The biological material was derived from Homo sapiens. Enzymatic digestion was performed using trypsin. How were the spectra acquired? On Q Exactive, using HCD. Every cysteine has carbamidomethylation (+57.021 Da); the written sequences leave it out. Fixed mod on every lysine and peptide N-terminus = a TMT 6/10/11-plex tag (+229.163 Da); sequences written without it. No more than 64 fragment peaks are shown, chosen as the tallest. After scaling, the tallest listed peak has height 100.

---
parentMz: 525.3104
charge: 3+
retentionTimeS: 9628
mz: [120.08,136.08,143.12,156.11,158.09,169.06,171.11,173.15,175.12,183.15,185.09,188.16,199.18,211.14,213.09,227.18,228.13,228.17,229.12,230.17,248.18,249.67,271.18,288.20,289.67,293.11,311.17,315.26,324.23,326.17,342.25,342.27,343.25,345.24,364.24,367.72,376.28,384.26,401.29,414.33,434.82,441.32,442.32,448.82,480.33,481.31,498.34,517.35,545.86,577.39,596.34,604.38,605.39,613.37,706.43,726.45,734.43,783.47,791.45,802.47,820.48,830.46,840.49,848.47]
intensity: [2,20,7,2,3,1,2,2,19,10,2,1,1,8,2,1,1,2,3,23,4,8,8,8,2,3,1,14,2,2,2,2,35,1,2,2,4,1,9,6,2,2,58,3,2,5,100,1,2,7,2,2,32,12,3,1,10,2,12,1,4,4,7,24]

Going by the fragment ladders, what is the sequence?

Precursor m/z 525.3104, charge 3+, neutral mass 1572.909 Da.

y-ion ladder, read starting at the C-terminus, from H2O plus a proton (19.018):
y1 175.12: +156.10 = R
y2 288.20: +113.08 = L/I
y3 401.29: +113.09 = L/I
y4 498.34: +97.05 = P
y5 613.37: +115.03 = D
y6 726.45: +113.08 = L/I
y7 783.47: +57.02 = G
y8 840.49: +57.02 = G
Between the last y ion and the whole peptide (MH+): 733.43 = a gap that this step does not resolve

Here is the b series, read from the N-terminus and starting from a proton (1.007):
b1 343.25: +342.24 = L/I with the terminal +229.16
b2 442.32: +99.07 = V
b3 605.39: +163.07 = Y
b4 734.43: +129.04 = E
b5 791.45: +57.02 = G
b6 848.47: +57.02 = G

Peptide matched to the spectrum: IVYEGGIDPILR, computed mass 1572.908 Da. The mass differences alone cannot distinguish L from I.

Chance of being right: 99%
Peak assignments: immonium Y = 136.08, internal GI-28 = 143.12, y1-17 = 158.09, internal GI = 171.11, y1 = 175.12, internal PI-28 = 183.15, internal DP-28 = 185.09, internal IL-28 = 199.18, internal PI = 211.14, internal DP = 213.09, internal IL = 227.18, internal GGI = 228.13, internal ID = 229.12, tag ion = 230.17, y4(2+) = 249.67, y2-17 = 271.18, y2 = 288.20, internal YE = 293.11, a1 = 315.26, internal PIL = 324.23, internal IDP = 326.17, b1 = 343.25, y3-17 = 384.26, y3 = 401.29, a2 = 414.33, b2 = 442.32, y4-18 = 480.33, y4-17 = 481.31, y4 = 498.34, a3 = 577.39, y5-17 = 596.34, b3 = 605.39, y5 = 613.37, a4 = 706.43, y6 = 726.45, b4 = 734.43, y7 = 783.47, b5 = 791.45, a6 = 820.48, b6-18 = 830.46, y8 = 840.49, b6 = 848.47